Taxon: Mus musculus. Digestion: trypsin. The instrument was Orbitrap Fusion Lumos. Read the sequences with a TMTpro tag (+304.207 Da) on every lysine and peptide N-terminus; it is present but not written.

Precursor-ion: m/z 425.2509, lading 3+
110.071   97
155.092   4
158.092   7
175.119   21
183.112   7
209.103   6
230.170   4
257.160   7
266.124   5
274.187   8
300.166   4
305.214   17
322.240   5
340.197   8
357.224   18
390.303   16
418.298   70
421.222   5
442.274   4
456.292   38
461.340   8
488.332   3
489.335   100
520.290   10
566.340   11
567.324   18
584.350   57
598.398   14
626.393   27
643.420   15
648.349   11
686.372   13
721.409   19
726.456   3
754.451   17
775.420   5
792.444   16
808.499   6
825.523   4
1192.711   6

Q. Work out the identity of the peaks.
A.
y1 +R: 175.119
y2 +V: 274.187
y3 +M(+15.99): 421.222
y4 +V: 520.290
y5 +Q: 648.349
b1 +L: 418.298
b2 +A: 489.335
b3 +H: 626.393
b4 +Q: 754.451
y1-NH3: 158.092
y2-NH3: 257.160
y3-CH4SO: 357.224
y4-CH4SO: 456.292
y5-CH4SO: 584.350
y6-CH4SO: 721.409
y7-CH4SO: 792.444
a1: 390.303
a2: 461.340
a3: 598.398
a4: 726.456
internal-AH: 209.103
internal-HQ: 266.124
immonium H: 110.071
whole tag: 305.214

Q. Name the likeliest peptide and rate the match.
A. LAHQVM(+15.99)VR
Conf.: very high, 99%

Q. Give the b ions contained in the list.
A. b1, b2, b3 and b4.

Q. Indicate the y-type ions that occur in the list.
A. y1, y2, y3, y4 and y5.